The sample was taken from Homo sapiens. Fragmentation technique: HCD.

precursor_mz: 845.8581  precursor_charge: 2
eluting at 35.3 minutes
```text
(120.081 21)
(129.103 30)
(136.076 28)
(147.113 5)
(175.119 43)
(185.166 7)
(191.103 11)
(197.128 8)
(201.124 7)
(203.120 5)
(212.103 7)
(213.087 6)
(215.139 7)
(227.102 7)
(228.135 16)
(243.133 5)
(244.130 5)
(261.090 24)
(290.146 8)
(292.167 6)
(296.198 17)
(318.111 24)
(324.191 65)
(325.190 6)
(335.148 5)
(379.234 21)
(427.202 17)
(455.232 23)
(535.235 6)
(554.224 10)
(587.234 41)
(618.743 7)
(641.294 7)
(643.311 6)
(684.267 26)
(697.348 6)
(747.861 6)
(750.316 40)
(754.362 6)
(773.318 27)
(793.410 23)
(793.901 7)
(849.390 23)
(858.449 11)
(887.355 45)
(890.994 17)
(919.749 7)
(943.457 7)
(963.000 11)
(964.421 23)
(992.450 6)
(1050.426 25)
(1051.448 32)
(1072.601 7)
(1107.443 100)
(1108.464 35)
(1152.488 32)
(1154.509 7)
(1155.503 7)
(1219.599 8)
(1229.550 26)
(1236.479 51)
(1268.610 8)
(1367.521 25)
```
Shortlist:
1. (pyro)-QLVMEGYNWC(cam)HDR	secure
Modifications: cyclisation to pyroglutamate on the N-terminus and carbamidomethylation on C10 | Elemental formula: C73H103N21O22S2 | Theoretical neutral mass: 1689.7028 Da | Precursor error: -0.7 ppm | Matched intensity: 53% | Measured neutral mass: 1689.702 Da
Fragment ions: y(1) 175.119; y(2) 290.146; y(3) 427.202; y(4) 587.234; y(5) 773.318; y(6) 887.355; y(7) 1050.426; y(8) 1107.443; y(8)(2+) 554.224; y(9) 1236.479; y(9)(2+) 618.743; y(10) 1367.521; y(10)(2+) 684.267; b(3) 324.191; b(4) 455.232; b(6) 641.294; a(2) 197.128; a(3) 296.198; internal-ME 261.090; internal-MEG 318.111; immonium Y 136.076
Probable second peptide in the scan: YKYPNISC(cam)ELLTSDVSQMNDR/3 at m/z 845.06, with b(2) 292.167; y(6) 750.316; y(7) 849.390; y(9) 1051.448; y(10) 1152.488